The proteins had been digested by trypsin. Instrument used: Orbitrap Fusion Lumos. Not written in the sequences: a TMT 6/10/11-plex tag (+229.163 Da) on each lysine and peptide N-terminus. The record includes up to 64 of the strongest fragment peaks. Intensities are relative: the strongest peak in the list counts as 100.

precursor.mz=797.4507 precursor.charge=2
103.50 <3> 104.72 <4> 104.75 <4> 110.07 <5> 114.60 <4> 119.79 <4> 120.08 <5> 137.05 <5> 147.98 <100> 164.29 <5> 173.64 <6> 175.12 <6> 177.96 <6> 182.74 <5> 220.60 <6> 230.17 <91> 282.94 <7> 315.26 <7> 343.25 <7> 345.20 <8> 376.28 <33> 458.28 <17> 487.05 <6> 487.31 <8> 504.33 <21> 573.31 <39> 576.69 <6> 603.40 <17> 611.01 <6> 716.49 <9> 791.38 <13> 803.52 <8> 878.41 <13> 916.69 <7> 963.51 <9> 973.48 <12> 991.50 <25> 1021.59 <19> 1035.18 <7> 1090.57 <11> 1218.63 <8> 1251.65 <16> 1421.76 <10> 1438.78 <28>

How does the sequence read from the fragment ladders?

A precursor at m/z 797.4507 with charge 2+ means a neutral mass of 1592.887 Da.

y series | from C-terminus | start H2O + H+ (19.018):
y1 376.28: +357.26 = K(+229.16)
y2 504.33: +128.05 = Q
y3 603.40: +99.07 = V
y4 716.49: +113.09 = L/I
y5 803.52: +87.03 = S
y7 1021.59: +218.07 = possibly A + M(+15.99), or M + S
y9 1251.65: +230.06 = a gap consistent with D + D
What remains between the final y ion and the whole peptide (MH+)? 342.24 = L/I with the terminal +229.16

With a proton (1.007) as the starting point, the b ladder from the N-terminus reads:
b1 343.25: +342.24 = L/I with the terminal +229.16
b2 458.28: +115.03 = D
b3 573.31: +115.03 = D
b5 791.38: +218.07 = possibly A + M(+15.99), or M + S
b6 878.41: +87.03 = S
b7 991.50: +113.09 = L/I
b8 1090.57: +99.07 = V
b9 1218.63: +128.06 = Q
From the end of the b ladder to the whole peptide (MH+, less water): 357.25 = K(+229.16)

Sequence with mass gaps: LDD<gap 218.07>SLVQK. Leu and Ile weigh the same, so both are written L.

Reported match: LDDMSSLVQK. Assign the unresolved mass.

218.07: MS, 218.073 by calculation
Total: 1592.885 Da calculated, 1592.887 Da from the precursor.

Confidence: 0.99
Assignments:
- 376.28: y1
- 504.33: y2
- 603.40: y3
- 716.49: y4
- 803.52: y5
- 1021.59: y7
- 1251.65: y9
- 343.25: b1
- 458.28: b2
- 573.31: b3
- 791.38: b5
- 878.41: b6
- 991.50: b7
- 1090.57: b8
- 1218.63: b9
- 487.31: y2-17
- 973.48: b7-18
- 315.26: a1
- 230.17: tag ion